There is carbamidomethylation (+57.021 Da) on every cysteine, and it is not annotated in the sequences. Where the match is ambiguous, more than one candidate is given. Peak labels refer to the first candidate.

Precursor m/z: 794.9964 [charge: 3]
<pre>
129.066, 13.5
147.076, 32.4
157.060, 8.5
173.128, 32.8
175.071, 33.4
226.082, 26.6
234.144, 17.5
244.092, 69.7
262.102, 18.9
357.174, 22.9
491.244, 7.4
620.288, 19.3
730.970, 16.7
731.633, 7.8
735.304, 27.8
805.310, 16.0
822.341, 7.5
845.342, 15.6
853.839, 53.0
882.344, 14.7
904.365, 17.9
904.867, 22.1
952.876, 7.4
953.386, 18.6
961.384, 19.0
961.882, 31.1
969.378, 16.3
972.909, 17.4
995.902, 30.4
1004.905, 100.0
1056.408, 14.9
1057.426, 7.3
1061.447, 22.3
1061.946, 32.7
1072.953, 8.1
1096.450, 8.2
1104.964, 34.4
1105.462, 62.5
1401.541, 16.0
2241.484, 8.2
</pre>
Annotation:
y2 234.14
y4 491.24
y5 620.29
y6 735.30
y7 882.34
y8 969.38
y9 1056.41
y12 1401.54
y14^2 805.31
y15^2 853.84
y16^2 904.37
y17^2 961.38
y18^2 1004.91
y19^2 1061.45
y20^2 1104.96
b2 175.07
b3 262.10
y17-NH3^2 952.88
y18-CH4SO^2 972.91
y18-H2O^2 995.90
y20-CH4SO^2 1072.95
y20-NH3^2 1096.45
b2-H2O 157.06
b3-H2O 244.09
b4-H2O 357.17
a2 147.08
y16^2+i 904.87
y17^2+i 961.88
y19^2+i 1061.95
y20^2+i 1105.46
Suggested sequence: SSSLSNTPHASEESSM[Oxidation]DEEQSK
Confidence: 99%
Error: -3.8 ppm
Bond coverage: 15 of 21
Protein: Protein phosphatase Slingshot homolog 2 (SSH2, Q76I76)
Position in protein: 706-727

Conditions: The sample was obtained from Homo sapiens. Cleavage enzyme: trypsin. Fragmentation was done with HCD.